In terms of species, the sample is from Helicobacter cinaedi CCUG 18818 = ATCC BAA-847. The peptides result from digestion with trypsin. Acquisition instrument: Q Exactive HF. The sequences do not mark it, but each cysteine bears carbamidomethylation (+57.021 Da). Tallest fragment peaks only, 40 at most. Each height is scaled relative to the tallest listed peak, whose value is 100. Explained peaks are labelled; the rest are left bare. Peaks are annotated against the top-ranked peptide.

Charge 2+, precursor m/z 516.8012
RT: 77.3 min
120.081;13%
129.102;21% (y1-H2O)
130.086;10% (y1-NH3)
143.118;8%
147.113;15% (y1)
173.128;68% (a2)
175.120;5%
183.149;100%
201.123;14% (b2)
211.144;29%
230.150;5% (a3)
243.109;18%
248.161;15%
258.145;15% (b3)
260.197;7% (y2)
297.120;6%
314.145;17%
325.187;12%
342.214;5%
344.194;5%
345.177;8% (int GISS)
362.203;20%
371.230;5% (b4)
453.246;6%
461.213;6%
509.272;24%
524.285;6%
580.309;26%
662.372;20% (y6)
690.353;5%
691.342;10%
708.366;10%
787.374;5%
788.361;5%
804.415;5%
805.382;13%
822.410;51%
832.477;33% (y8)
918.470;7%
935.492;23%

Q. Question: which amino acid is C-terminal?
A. Lysine, i.e. K.

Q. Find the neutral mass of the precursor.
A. Neutral mass = 2 × (m/z − 1.00728) = 1031.588 Da.

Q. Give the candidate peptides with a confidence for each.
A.
1. SLGISSVELK: 99%

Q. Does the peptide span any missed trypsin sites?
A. No site was missed.

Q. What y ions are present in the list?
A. y1, y2, y6 and y8.